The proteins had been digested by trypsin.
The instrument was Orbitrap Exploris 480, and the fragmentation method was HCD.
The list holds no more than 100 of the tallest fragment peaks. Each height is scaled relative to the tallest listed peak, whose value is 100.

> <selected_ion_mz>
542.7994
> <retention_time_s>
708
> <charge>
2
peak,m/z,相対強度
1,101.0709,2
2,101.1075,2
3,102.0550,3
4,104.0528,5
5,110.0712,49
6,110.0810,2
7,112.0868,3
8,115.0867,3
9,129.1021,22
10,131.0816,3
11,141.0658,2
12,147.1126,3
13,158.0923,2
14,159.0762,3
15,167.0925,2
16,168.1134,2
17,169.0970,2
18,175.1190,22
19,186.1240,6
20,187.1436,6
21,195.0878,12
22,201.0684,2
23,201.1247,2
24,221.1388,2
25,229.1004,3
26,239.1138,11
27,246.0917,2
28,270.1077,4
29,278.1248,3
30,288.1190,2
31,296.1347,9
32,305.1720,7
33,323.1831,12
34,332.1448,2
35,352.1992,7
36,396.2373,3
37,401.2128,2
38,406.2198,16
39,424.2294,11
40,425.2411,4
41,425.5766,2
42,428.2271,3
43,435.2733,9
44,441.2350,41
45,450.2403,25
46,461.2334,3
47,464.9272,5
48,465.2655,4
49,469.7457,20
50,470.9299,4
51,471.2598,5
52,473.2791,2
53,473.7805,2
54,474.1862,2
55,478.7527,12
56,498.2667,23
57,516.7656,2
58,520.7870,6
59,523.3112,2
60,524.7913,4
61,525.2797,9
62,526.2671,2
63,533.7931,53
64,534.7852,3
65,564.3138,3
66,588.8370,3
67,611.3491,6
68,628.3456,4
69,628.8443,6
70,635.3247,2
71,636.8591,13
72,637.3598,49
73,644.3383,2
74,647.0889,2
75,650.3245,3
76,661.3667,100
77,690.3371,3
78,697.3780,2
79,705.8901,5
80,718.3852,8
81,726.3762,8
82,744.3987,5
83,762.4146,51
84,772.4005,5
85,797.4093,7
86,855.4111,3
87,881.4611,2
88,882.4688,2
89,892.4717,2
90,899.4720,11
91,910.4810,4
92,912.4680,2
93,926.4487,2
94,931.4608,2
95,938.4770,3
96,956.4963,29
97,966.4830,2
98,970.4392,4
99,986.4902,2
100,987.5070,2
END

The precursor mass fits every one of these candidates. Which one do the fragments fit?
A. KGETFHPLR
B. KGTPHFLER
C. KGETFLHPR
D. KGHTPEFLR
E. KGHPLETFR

(D)
Totals of matched b and y ions: 8 for A, 8 for B, 7 for C, 14 for D and 9 for E.

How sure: high, 99%
Assignments:
- 101.1075: a1
- 102.0550: Imm-E
- 110.0712: Imm-H
- 112.0868: Imm-R-NH3
- 158.0923: y1-NH3
- 167.0925: internal GH-CO
- 168.1134: b2-H2O
- 169.0970: b2-NH3
- 175.1190: y1
- 186.1240: b2
- 195.0878: internal GH
- 239.1138: internal HT
- 278.1248: internal GHT-H2O
- 296.1347: internal GHT
- 305.1720: b3-H2O
- 323.1831: b3
- 396.2373: a4
- 406.2198: b4-H2O
- 424.2294: b4
- 435.2733: y3
- 441.2350: y7-H2O²⁺
- 450.2403: y7²⁺
- 469.7457: y8-H2O²⁺
- 478.7527: y8²⁺
- 533.7931: prec-H2O²⁺
- 564.3138: y4
- 644.3383: y5-NH3
- 650.3245: b6
- 661.3667: y5
- 744.3987: y6-H2O
- 762.4146: y6
- 881.4611: y7-H2O
- 882.4688: y7-H2O M+1
- 892.4717: b8-H2O
- 899.4720: y7
- 910.4810: b8
- 938.4770: y8-H2O
- 956.4963: y8